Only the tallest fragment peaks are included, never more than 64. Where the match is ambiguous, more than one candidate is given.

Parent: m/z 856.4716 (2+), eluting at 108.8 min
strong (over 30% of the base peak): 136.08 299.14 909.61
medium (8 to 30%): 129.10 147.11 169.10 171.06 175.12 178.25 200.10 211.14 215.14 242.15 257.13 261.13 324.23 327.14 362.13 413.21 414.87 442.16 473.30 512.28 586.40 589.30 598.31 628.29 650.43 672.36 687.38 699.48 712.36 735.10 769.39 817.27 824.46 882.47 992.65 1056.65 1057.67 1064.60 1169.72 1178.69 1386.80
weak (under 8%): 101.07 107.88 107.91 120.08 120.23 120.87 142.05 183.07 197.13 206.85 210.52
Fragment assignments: 129.10 (y_1-H2O) | 136.08 (imm(Y)) | 147.11 (y_1) | 299.14 (a_2) | 324.23 (internal-PLL) | 327.14 (b_2) | 442.16 (b_3) | 473.30 (y_4) | 586.40 (y_5) | 650.43 (internal-PLLLNV) | 699.48 (y_6) | 909.61 (y_8) | 992.65 (y_9-CH4SO) | 1056.65 (y_9) | 1169.72 (y_10)
Peptide: YYDTLM(ox)PLLLNVLK, confident
Molecular formula: C81H130N16O22S
Calculated monoisotopic mass: 1710.9266 Da
Explained intensity: 46%
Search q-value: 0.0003
Observed mass: 1710.929 Da

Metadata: Enzyme: trypsin. Dissociation method: HCD.